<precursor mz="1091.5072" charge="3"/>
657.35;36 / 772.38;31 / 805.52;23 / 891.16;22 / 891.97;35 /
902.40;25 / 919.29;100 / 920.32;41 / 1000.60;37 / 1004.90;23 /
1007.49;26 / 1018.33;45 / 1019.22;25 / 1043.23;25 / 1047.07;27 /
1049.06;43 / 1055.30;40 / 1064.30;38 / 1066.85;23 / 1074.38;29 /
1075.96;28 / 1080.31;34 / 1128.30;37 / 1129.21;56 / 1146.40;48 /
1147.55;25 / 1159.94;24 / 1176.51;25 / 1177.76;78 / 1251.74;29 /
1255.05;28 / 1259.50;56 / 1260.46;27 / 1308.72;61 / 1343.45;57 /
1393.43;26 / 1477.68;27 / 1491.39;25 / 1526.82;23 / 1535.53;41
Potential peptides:
* KMNDVSEDKLIEYTDTMLQVFDSNHDGK: probable, 90%
Precursor error: -0.5 ppm
Bonds covered: 9 of 27
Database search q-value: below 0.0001
Source protein: EF-hand domain-containing protein (BEMITA_LOCUS4677, A0A9P0F188)
Protein positions: 173-200
Species: Bemisia tabaci
Stretches of unproven order: M2-I11, E12-M17, V20-F21, S23-H25, G27-K28
Peaks accounted for:
657.35 → y6
772.38 → y7
919.29 → y8 or b8
1000.60 → y17++
1007.49 → b17++
1018.33 → y9
1019.22 → y9 iso1
1049.06 → y27+++
1064.30 → b18++
1128.30 → b19++
1146.40 → y10
1147.55 → y10 iso1
1177.76 → y20++ or b20++
1259.50 → y11
1260.46 → y11 iso1
1308.72 → b22++
1477.68 → b25++
1535.53 → b26++

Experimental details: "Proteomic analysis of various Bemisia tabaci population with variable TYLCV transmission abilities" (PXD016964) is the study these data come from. The sample comes from Bemisia tabaci. Experimental condition: material: whole adult insects; medium: cotton seedlings. Proteolytic enzyme: trypsin. Measured on LTQ Orbitrap Velos. Low-resolution MS/MS; allow 0.5 m/z on fragment masses.